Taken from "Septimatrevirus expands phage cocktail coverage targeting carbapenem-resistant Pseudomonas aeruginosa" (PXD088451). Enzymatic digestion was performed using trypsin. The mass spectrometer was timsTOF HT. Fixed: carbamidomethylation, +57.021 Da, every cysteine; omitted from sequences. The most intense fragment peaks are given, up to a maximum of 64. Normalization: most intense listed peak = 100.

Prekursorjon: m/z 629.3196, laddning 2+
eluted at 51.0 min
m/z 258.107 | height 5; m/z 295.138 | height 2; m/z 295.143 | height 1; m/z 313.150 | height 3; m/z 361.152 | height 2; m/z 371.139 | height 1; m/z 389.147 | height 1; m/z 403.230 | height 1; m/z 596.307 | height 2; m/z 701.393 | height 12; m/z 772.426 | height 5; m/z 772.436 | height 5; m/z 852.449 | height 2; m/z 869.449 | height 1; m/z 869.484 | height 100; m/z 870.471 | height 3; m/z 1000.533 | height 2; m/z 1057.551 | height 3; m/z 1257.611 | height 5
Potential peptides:
* EAGMPAANIEVR (prob. 99%)
Modified residues: none; Formula: C52H88N16O18S; Calculated monoisotopic mass: 1256.6183 Da; Precursor error: +5.0 ppm; Explained intensity: 87%; Cleavages seen: 6 of 11; Observed mass: 1256.625 Da; Order not fixed by the main ion series: E1-A2, A7-I9, E10-R12
Fragment assignments:
m/z 258.107 | height 5 | assignment b3; m/z 295.138 | height 2 | assignment ?; m/z 295.143 | height 1 | assignment ?; m/z 313.150 | height 3 | assignment ?; m/z 361.152 | height 2 | assignment a4; m/z 371.139 | height 1 | assignment b4-H2O; m/z 389.147 | height 1 | assignment b4; m/z 403.230 | height 1 | assignment y3; m/z 596.307 | height 2 | assignment int PAANIE; m/z 701.393 | height 12 | assignment y6; m/z 772.426 | height 5 | assignment ?; m/z 772.436 | height 5 | assignment y7; m/z 852.449 | height 2 | assignment y8-NH3; m/z 869.449 | height 1 | assignment ?; m/z 869.484 | height 100 | assignment y8; m/z 870.471 | height 3 | assignment ?; m/z 1000.533 | height 2 | assignment y9; m/z 1057.551 | height 3 | assignment y10; m/z 1257.611 | height 5 | assignment ?